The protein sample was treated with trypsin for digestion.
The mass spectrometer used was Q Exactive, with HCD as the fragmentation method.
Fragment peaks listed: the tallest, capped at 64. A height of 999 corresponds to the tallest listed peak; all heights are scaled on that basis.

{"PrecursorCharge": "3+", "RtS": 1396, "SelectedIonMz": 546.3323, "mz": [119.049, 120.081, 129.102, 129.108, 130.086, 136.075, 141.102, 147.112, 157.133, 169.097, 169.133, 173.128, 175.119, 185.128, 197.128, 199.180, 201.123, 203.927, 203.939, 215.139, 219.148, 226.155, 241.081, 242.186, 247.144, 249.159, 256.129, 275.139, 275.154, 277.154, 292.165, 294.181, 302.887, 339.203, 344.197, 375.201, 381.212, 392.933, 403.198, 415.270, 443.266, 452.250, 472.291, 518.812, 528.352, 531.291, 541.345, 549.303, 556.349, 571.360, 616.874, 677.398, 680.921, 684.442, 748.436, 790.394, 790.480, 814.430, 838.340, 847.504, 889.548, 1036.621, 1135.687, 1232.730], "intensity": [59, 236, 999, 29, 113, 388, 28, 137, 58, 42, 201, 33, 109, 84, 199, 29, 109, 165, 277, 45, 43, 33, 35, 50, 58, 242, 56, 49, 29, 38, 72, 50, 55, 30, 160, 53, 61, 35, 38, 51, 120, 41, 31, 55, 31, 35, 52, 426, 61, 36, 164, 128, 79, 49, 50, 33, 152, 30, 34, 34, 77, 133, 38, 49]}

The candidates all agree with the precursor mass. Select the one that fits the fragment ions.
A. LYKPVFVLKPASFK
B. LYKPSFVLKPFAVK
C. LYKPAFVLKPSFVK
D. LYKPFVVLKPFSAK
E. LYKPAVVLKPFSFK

Answer A: LYKPVFVLKPASFK.

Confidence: 99%
Matched peaks:
imm F	120.081
y1-H2O	129.102
y1-NH3	130.086
imm Y	136.075
internal-PA-CO	141.102
y1	147.112
internal-PA	169.097
internal-PV-CO	169.133
internal-PV	197.128
internal-VF-CO	219.148
internal-KP	226.155
internal-LK	242.186
internal-VF	247.144
a2	249.159
internal-PAS	256.129
y5^2+	275.154
b2	277.154
internal-YK	292.165
y2	294.181
y6^2+	339.203
internal-PVF	344.197
y3	381.212
internal-PASF	403.198
internal-PVFV	443.266
y4	452.250
b8-NH3^2+	472.291
y9^2+	518.812
y5-H2O	531.291
y5	549.303
internal-PVFVL	556.349
y11^2+	616.874
y6	677.398
y12^2+	680.921
internal-PVFVLK	684.442
b6	748.436
y7	790.480
b7	847.504
y8	889.548
y9	1036.621
y10	1135.687
y11	1232.730